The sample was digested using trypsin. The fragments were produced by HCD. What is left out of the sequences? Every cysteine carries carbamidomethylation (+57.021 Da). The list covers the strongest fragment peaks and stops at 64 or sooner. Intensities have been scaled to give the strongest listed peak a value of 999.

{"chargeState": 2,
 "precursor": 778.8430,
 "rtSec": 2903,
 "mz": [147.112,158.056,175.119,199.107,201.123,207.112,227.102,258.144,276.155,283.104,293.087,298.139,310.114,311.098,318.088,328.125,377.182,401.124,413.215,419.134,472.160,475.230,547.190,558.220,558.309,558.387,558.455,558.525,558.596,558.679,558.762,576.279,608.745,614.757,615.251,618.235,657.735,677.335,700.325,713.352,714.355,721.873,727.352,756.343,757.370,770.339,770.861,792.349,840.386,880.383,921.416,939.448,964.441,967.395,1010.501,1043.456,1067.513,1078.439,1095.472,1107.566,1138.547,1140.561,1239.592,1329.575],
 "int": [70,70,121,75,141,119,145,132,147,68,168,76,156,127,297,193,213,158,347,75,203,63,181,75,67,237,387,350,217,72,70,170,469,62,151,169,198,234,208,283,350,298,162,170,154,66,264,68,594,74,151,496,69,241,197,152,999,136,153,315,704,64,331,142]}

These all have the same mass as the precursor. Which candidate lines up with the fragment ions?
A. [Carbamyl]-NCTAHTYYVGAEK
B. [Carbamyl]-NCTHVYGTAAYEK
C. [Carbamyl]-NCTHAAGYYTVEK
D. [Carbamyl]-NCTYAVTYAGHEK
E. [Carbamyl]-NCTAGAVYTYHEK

It's E: [Carbamyl]-NCTAGAVYTYHEK.

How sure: 0.99
Annotation: 147.112 [y1], 158.056 [b1], 258.144 [y2-H2O], 276.155 [y2], 318.088 [b2], 401.124 [b3-H2O], 413.215 [y3], 419.134 [b3], 472.160 [b4-H2O], 547.190 [b5], 576.279 [y4], 618.235 [b6], 677.335 [y5], 700.325 [y12²⁺], 770.339 [precursor-NH3²⁺], 840.386 [y6], 939.448 [y7], 1010.501 [y8], 1067.513 [y9], 1138.547 [y10], 1239.592 [y11]